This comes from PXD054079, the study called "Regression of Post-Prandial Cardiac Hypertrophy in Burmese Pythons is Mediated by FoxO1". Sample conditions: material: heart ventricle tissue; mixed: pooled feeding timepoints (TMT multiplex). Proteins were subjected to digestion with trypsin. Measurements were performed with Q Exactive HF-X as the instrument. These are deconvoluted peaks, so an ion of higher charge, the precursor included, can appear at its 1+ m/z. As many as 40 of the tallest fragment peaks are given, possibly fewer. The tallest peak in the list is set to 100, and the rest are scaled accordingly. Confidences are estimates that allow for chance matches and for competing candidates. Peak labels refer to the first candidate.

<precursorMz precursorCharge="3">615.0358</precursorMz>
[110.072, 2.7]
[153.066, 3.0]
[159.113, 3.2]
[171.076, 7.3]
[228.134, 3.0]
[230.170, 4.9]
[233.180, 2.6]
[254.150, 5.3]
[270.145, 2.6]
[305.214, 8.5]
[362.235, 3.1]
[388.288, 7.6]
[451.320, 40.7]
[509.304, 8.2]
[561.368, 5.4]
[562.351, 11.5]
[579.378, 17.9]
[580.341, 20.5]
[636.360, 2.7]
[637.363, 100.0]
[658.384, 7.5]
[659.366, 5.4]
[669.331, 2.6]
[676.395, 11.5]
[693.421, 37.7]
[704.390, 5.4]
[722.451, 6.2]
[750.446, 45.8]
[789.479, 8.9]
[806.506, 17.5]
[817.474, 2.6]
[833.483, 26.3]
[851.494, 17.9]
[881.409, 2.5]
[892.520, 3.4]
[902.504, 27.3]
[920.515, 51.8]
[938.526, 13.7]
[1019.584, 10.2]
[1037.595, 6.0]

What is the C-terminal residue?
Lysine, symbol K.

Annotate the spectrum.
IN internal 228.134; whole tag 305.214; b1 362.235; y1 451.320; b2 509.304; y2-H2O 561.368; y2-NH3 562.351; y2 579.378; b3 580.341; b4 637.363; y3-NH3 676.395; y3 693.421; a5 722.451; b5 750.446; y4-NH3 789.479; y4 806.506; b6-H2O 833.483; b6 851.494; b7-H2O 920.515; b7 938.526; b8-H2O 1019.584; b8 1037.595

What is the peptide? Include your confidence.
- (+304.21)-GFAGLTSVINQK(+304.21), 0.99

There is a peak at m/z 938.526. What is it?
Peak at m/z 938.526, assigned b7: the first 7 residues (GFAGLTS), charge 1+.

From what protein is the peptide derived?
L-lactate dehydrogenase (LDHB, A0A9F2QUR2), residues 296 to 307.

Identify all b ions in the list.
b1, b2, b3, b4, b5, b6, b7 and b8.

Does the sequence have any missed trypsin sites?
None were missed.